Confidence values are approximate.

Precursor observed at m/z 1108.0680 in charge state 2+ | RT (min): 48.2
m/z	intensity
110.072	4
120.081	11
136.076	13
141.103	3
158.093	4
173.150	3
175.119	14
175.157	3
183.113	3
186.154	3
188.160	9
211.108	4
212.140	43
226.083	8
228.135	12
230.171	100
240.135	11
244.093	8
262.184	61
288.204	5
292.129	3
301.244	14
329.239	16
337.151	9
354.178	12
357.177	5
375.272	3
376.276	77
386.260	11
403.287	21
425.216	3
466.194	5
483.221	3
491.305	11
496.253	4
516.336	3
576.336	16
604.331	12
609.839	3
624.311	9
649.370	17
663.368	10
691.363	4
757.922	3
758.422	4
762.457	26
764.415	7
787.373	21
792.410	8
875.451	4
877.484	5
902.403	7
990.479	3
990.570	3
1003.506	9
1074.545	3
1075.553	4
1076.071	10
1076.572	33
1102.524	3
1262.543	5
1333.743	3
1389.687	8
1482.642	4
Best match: [+229.1629]-VGW[+31.9898]STM[+15.9949]QASLDLGTDK[+229.1629] [0.90]
Calculated mass: 2214.1244 Da
Intensity explained: 49%
Bonds covered: 11 of 15
Measured neutral mass: 2214.121 Da
Fragment matches: 376.276: y(1), 491.305: y(2), 649.370: y(4), 762.457: y(5), 877.484: y(6), 990.570: y(7), 329.239: b(1), 386.260: b(2), 604.331: b(3), 691.363: b(4), 792.410: b(5), 875.451: b(6)-CH4SO, 1003.506: b(7)-CH4SO, 1074.545: b(8)-CH4SO, 1389.687: b(11)-CH4SO, 301.244: a(1), 576.336: a(3), 663.368: a(4), 764.415: a(5), 1076.071: precursor-CH4SO²⁺, 230.171: intact tag, 1075.553: b(8)-CH4SO isotope

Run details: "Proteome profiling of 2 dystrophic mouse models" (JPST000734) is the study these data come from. Organism: Mus musculus. Enzyme: trypsin. Note that the data were acquired on Q Exactive with HCD fragmentation.